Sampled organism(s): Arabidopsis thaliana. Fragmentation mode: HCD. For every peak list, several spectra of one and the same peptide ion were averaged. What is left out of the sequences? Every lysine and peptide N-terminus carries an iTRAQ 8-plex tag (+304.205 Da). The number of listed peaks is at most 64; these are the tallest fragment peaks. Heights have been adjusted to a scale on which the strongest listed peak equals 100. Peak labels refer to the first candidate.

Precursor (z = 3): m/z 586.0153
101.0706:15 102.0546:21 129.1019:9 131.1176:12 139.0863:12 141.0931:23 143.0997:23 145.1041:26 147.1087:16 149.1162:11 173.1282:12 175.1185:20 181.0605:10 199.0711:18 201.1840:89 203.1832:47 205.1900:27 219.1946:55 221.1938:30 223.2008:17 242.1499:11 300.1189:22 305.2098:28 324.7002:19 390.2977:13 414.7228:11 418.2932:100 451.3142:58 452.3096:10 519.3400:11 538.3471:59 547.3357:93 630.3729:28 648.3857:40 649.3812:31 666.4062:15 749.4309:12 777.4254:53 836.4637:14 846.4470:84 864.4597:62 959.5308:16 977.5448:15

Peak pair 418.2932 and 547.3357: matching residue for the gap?
Between the peaks lies a gap of 129.0425, matching glutamate (E), for which the residue mass is 129.0426.

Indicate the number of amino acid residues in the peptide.
Residue count: 10.

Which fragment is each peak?
451.3142: y1 +K, 538.3471: y2 +S, 666.4062: y3 +Q, 418.2932: b1 +L, 547.3357: b2 +E, 648.3857: b3 +T, 777.4254: b4 +E, 864.4597: b5 +S, 977.5448: b6 +L, 649.3812: y3-NH3, 324.7002: y3-H2O^2, 630.3729: b3-H2O, 846.4470: b5-H2O, 959.5308: b6-H2O, 390.2977: a1, 519.3400: a2, 749.4309: a4, 836.4637: a5, 242.1499: int(LQ), 101.0706: imm. Q, 102.0546: imm. E, 305.2098: tag ion, 452.3096: y1 13C

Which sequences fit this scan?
{"LETESLLQSK": "secure"}